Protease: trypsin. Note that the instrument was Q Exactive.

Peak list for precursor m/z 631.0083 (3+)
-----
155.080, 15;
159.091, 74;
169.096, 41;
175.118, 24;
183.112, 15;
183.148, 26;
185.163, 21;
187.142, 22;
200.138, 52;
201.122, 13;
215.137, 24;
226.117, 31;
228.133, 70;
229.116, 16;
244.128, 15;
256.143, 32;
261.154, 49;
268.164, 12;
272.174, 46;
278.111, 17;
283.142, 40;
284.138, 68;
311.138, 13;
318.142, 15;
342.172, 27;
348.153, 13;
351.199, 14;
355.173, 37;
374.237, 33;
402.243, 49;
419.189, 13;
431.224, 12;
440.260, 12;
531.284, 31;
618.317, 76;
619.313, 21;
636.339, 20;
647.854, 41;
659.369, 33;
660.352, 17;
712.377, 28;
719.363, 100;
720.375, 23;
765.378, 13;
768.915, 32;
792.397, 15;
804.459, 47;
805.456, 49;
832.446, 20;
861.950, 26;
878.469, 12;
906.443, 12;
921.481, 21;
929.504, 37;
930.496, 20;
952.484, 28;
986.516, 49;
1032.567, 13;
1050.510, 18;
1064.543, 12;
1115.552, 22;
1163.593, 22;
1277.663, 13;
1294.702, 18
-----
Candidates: {"APWIEPLRGPN[Deamidated]GLDLNK": "80%", "other": "20%"}
Labelled peaks: Imm-W at 159.091; b2 at 169.096; y2-NH3 at 244.128; y2 at 261.154; b3 at 355.173; y3 at 374.237; int PLRGPN[Deamidated] at 636.339; y12²⁺ at 647.854; y6 at 659.369; y13²⁺ at 712.377; y14²⁺ at 768.915; y15²⁺ at 861.950; y12 at 1294.702